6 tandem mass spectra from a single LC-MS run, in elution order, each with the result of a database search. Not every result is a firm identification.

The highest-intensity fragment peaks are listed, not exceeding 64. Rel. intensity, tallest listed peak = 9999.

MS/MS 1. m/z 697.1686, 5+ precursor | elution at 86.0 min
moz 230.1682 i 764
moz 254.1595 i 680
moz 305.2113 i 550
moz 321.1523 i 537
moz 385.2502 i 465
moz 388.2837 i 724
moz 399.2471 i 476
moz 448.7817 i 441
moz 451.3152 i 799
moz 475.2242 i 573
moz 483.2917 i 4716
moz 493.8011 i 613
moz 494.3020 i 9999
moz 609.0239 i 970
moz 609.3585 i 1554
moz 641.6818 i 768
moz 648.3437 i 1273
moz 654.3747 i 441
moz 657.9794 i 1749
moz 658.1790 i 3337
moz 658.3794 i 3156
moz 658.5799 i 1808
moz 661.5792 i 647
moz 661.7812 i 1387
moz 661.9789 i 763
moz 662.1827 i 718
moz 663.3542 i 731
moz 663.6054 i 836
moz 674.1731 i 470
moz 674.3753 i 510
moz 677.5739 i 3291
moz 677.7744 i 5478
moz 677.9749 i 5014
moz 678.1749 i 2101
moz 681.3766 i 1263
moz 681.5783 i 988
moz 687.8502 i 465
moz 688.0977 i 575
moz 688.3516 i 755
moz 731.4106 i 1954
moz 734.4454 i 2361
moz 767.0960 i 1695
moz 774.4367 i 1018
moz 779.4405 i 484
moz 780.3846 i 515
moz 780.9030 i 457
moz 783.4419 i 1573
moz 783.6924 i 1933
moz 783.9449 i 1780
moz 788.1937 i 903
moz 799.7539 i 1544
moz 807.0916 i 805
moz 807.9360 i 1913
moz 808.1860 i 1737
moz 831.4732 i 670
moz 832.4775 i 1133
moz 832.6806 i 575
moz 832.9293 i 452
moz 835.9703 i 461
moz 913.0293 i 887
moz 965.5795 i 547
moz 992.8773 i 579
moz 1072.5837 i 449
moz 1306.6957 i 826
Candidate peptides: {"[+304.2071]-RPAPAVS[+79.9663]PGSWK[+304.2071]PGPPGS[+79.9663]PRPWK[+304.2071]": "90%"}
Protein match: Chromosome alignment-maintaining phosphoprotein 1 (CHAMP1, Q96JM3); Organism: Homo sapiens
Interpreted peaks: 305.2113 = whole tag; 399.2471 = b5++; 448.7817 = b6++; 451.3152 = y1; 483.2917 = b7-H3PO4++; 494.3020 = y5++; 641.6818 = b12+++; 654.3747 = y9-H3PO4++; 677.5739 = precursor-H3PO4^5; 677.7744 = precursor-H3PO4^5 isotope; 677.9749 = precursor-H3PO4^5 2nd isotope; 678.1749 = precursor-H3PO4^5 3rd isotope; 731.4106 = y11-H3PO4++; 734.4454 = y3; 807.0916 = y16+++; 913.0293 = b12-H3PO4++; 965.5795 = b7-H3PO4

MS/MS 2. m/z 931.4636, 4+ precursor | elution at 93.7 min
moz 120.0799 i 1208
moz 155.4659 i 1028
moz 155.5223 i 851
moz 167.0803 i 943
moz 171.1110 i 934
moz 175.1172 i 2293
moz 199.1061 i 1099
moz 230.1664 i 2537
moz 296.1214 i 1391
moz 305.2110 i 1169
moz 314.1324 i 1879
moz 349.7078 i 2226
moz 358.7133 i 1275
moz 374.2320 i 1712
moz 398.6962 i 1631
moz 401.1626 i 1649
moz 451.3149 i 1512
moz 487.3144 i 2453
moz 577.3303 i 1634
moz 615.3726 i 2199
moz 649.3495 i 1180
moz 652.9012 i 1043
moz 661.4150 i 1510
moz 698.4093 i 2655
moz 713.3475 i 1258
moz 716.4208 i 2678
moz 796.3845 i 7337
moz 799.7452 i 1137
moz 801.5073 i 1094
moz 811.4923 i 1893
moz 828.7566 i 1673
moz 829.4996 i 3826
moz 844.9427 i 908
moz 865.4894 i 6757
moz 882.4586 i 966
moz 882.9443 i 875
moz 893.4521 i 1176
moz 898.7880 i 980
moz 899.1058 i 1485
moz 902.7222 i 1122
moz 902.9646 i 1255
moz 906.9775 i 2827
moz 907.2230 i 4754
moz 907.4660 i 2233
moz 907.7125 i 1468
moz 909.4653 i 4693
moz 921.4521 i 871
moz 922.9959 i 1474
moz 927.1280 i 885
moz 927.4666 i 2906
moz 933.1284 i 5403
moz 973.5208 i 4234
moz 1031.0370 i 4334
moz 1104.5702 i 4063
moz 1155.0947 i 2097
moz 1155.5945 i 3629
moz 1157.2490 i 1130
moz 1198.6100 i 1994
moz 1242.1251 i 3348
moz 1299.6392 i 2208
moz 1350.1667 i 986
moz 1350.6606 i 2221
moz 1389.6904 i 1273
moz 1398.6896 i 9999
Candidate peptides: {"[+304.2071]-S[+79.9663]LQTLPTDSSTFDTDTFC[+57.0215]PPRPK[+304.2071]PVAR": "99%"}
Protein match: Mitochondrial dynamics protein MIEF1 (MIEF1, Q9NQG6); Organism: Homo sapiens
Interpreted peaks: 120.0799 = imm F; 171.1110 = int. VA; 175.1172 = y1; 199.1061 = int. PT; 296.1214 = int. PTD-H2O; 305.2110 = whole tag; 314.1324 = int. PTD; 401.1626 = int. PTDS; 487.3144 = b2-H3PO4; 577.3303 = y12+++; 615.3726 = b3-H3PO4; 649.3495 = y14+++; 652.9012 = y9-NH3++; 661.4150 = y9++; 713.3475 = b3; 716.4208 = b4-H3PO4; 796.3845 = b4-H2O; 829.4996 = b5-H3PO4; 865.4894 = y12++; 906.9775 = precursor-H3PO4++++; 907.2230 = precursor-H3PO4++++ isotope; 907.4660 = precursor-H3PO4++++ 2nd isotope; 907.7125 = precursor-H3PO4++++ 3rd isotope; 909.4653 = b5-H2O; 922.9959 = y13++; 973.5208 = y14++; 1031.0370 = y15++; 1104.5702 = y16++; 1155.0947 = y17++; 1155.5945 = y17++ isotope; 1198.6100 = y18++; 1242.1251 = y19++; 1299.6392 = y20++; 1350.1667 = y21++; 1350.6606 = y21++ isotope; 1389.6904 = y22-H2O++; 1398.6896 = y22++

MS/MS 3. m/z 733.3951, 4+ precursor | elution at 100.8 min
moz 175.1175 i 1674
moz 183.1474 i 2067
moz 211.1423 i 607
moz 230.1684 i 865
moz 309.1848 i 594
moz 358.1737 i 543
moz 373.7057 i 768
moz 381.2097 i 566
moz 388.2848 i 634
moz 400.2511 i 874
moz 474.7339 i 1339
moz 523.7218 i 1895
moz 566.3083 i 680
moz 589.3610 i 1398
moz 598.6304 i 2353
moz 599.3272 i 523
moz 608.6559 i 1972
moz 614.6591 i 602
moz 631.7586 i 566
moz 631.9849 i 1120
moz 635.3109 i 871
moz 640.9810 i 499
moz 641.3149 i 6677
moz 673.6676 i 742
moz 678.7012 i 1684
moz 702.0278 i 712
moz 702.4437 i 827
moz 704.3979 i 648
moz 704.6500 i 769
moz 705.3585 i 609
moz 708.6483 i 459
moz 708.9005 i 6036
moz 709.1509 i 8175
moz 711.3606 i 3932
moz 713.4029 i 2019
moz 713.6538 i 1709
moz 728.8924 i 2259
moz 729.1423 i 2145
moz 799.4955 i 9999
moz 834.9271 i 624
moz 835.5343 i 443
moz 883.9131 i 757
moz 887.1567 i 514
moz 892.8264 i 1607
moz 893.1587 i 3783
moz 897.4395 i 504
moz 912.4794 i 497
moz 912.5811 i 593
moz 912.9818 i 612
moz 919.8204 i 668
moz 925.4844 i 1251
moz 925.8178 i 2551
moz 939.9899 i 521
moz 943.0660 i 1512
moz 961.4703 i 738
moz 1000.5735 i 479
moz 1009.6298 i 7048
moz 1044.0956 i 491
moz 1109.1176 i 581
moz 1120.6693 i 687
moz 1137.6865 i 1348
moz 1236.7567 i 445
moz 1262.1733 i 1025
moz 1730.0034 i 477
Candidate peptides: {"[+304.2071]-S[+79.9663]RSESDSEK[+304.2071]VQPLPISTIIR": "65%", "[+304.2071]-SRS[+79.9663]ESDSEK[+304.2071]VQPLPISTIIR": "35%"}
Interpreted peaks (top candidate): 175.1175 = y1; 183.1474 = int. PL-CO; 211.1423 = int. PL; 309.1848 = b3-H3PO4++; 358.1737 = b3++; 373.7057 = b4-H3PO4++; 400.2511 = y7++; 474.7339 = b6-H3PO4++; 523.7218 = b6++; 589.3610 = y5; 598.6304 = b10+++; 631.7586 = b8++; 641.3149 = b11+++; 673.6676 = b12+++; 702.4437 = y6; 708.9005 = precursor-H3PO4++++; 709.1509 = precursor-H3PO4++++ isotope; 711.3606 = b13+++; 728.8924 = precursor-H2O++++; 729.1423 = precursor-NH3++++; 799.4955 = y7; 897.4395 = b10++; 912.4794 = b11-H3PO4++; 912.5811 = y8; 912.9818 = b11-H3PO4++ isotope; 943.0660 = y14++; 961.4703 = b11++; 1000.5735 = y15++; 1009.6298 = y9; 1044.0956 = y16++; 1120.6693 = y10-NH3; 1137.6865 = y10; 1236.7567 = y11

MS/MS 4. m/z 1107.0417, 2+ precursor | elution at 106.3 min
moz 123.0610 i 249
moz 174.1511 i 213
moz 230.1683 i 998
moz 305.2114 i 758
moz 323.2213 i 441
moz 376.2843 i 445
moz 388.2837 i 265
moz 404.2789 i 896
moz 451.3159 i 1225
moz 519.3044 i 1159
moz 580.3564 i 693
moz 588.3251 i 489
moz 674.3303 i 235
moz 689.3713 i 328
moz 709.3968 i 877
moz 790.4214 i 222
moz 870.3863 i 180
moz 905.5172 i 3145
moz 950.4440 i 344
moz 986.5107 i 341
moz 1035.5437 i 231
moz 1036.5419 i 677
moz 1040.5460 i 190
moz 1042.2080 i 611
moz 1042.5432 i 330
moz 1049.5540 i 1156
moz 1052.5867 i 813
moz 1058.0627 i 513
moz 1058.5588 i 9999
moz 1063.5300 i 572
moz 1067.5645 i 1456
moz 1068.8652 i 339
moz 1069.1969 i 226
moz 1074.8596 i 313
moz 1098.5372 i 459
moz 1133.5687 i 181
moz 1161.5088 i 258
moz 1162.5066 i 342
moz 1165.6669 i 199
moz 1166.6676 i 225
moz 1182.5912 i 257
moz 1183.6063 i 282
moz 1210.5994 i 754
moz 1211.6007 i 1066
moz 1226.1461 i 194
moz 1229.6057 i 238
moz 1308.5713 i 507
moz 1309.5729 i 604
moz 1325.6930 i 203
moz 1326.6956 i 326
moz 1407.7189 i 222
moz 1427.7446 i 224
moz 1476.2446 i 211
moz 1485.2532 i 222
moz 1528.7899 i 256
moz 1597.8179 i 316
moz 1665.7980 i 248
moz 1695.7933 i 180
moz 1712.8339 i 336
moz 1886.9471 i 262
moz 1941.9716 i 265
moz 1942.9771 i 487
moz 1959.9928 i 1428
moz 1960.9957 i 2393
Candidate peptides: {"[+304.2071]-VDS[+79.9663]TTC[+57.0215]LFPVEEK[+304.2071]": "95%"}
Interpreted peaks: 305.2114 = whole tag; 376.2843 = a1; 404.2789 = b1; 451.3159 = y1; 519.3044 = b2; 580.3564 = y2; 588.3251 = b3-H3PO4; 689.3713 = b4-H3PO4; 709.3968 = y3; 790.4214 = b5-H3PO4; 870.3863 = b5-H2O; 905.5172 = y5; 950.4440 = b6-H3PO4; 1052.5867 = y6; 1058.0627 = precursor-H3PO4++; 1063.5300 = b7-H3PO4; 1098.5372 = precursor-NH3++; 1161.5088 = b7; 1162.5066 = b7 isotope; 1165.6669 = y7; 1166.6676 = y7 isotope; 1210.5994 = b8-H3PO4; 1211.6007 = b8-H3PO4 isotope; 1308.5713 = b8; 1309.5729 = b8 isotope; 1325.6930 = y8; 1326.6956 = y8 isotope

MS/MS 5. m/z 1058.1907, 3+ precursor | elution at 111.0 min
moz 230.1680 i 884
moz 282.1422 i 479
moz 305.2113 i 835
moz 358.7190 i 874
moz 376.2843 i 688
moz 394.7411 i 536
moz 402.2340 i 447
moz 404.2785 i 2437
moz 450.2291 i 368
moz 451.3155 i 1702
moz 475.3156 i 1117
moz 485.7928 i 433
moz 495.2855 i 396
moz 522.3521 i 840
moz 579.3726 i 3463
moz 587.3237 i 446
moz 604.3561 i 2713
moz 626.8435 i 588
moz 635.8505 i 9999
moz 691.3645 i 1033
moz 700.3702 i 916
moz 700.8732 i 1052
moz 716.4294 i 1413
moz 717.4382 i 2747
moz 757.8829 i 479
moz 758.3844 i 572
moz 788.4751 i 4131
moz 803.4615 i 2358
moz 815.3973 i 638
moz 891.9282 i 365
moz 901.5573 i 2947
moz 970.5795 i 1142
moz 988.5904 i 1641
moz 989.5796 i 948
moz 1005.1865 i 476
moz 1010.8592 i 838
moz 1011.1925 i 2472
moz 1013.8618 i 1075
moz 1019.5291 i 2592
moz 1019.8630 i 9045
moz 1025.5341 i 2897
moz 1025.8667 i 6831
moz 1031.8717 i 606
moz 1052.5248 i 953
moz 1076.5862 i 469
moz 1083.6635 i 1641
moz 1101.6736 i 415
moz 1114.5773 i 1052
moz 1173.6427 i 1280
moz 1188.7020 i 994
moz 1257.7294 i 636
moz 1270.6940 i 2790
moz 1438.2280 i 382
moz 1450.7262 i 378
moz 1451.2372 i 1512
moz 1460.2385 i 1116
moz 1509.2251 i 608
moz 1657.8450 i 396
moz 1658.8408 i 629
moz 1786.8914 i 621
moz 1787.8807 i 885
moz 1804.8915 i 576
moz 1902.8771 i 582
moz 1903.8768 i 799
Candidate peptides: {"[+304.2071]-VAELALSLSS[+79.9663]TSDDEPPSSVSHGAK[+304.2071]": "60%", "[+304.2071]-VAELALSLSSTS[+79.9663]DDEPPSSVSHGAK[+304.2071]": "30%", "[+304.2071]-VAELALSLSST[+79.9663]SDDEPPSSVSHGAK[+304.2071]": "5%"}
Protein match: Cap-specific mRNA (nucleoside-2'-O-)-methyltransferase 1 (CMTR1, Q8N1G2); Organism: Homo sapiens
Interpreted peaks (top candidate): 282.1422 = int. PPS; 305.2113 = whole tag; 358.7190 = y4++; 376.2843 = a1; 402.2340 = y5++; 404.2785 = b1; 451.3155 = y1; 475.3156 = b2; 495.2855 = y7++; 522.3521 = y2; 579.3726 = y3; 587.3237 = y9++; 604.3561 = b3; 626.8435 = y10-H2O++; 635.8505 = y10++; 691.3645 = y11-H2O++; 700.3702 = y11++; 700.8732 = y11++ isotope; 716.4294 = y4; 717.4382 = b4; 757.8829 = y12++; 758.3844 = y12++ isotope; 788.4751 = b5; 803.4615 = y5; 815.3973 = y13++; 901.5573 = b6; 970.5795 = b7-H2O; 988.5904 = b7; 1025.5341 = precursor-H3PO4+++; 1025.8667 = precursor-H3PO4+++ isotope; 1052.5248 = precursor-NH3+++; 1076.5862 = y8; 1083.6635 = b8-H2O; 1101.6736 = b8; 1173.6427 = y9; 1188.7020 = b9; 1257.7294 = b10-H3PO4; 1270.6940 = y10; 1804.8915 = b15-H3PO4; 1902.8771 = b15; 1903.8768 = b15 isotope

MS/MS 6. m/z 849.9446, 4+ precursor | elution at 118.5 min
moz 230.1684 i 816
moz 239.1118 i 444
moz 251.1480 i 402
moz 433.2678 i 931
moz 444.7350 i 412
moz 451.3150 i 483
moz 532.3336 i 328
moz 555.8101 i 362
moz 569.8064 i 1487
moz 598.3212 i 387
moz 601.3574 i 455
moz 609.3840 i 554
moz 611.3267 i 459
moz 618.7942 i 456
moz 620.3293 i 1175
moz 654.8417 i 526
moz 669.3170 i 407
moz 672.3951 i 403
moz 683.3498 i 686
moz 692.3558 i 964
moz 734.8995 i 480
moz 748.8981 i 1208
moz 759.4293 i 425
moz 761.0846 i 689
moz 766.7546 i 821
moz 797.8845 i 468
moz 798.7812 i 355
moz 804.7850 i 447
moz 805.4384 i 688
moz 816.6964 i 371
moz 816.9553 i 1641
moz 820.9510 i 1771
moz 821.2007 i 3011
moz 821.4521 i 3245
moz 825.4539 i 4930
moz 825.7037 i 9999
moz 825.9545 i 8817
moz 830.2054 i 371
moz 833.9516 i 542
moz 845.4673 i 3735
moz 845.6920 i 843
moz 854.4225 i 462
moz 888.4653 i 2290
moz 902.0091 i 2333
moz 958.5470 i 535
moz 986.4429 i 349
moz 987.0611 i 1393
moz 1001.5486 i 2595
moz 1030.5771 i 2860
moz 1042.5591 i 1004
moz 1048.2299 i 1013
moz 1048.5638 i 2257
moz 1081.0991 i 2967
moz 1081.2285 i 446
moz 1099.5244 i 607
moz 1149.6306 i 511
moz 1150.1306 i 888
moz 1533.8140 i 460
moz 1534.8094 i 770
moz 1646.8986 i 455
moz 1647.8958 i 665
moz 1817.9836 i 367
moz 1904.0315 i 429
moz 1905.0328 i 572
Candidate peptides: {"[+304.2071]-QVS[+79.9663]ASELHTSGILGPETLRDLAQGTK[+304.2071]": "90%", "[+304.2071]-QVSAS[+79.9663]ELHTSGILGPETLRDLAQGTK[+304.2071]": "10%"}
Interpreted peaks (top candidate): 239.1118 = int. HT; 251.1480 = int. LH; 433.2678 = b1; 451.3150 = y1; 532.3336 = b2; 569.8064 = b8-H3PO4++; 601.3574 = b3-H3PO4; 609.3840 = y3; 618.7942 = b8++; 620.3293 = b9-H3PO4++; 669.3170 = b9++; 672.3951 = b4-H3PO4; 692.3558 = b11-H3PO4++; 748.8981 = b12-H3PO4++; 759.4293 = b5-H3PO4; 766.7546 = y19+++; 797.8845 = b12++; 805.4384 = b13-H3PO4++; 816.9553 = y12++; 825.4539 = precursor-H3PO4++++; 825.7037 = precursor-H3PO4++++ isotope; 825.9545 = precursor-H3PO4++++ 2nd isotope; 833.9516 = b14-H3PO4++; 845.4673 = y13++; 845.6920 = precursor-NH3++++; 854.4225 = b13++; 888.4653 = b6-H3PO4; 902.0091 = y14++; 958.5470 = y15++; 986.4429 = b6; 987.0611 = y16++; 1001.5486 = b7-H3PO4; 1030.5771 = y17++; 1081.0991 = y18++; 1099.5244 = b7; 1149.6306 = y19++; 1150.1306 = y19++ isotope

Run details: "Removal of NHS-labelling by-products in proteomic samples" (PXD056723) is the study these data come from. Species listed for the study: Homo sapiens and Bos taurus. The sample: strain: Expi293; material: cell line tryptic peptides; treatment: pooled quench conditions; extract: phosphopeptide enriched (Zr IMAC); pooled channels: Tris, hydroxylamine, methylamine quench. Protease used: trypsin. Instrument: Orbitrap Ascend (fragmentation by HCD).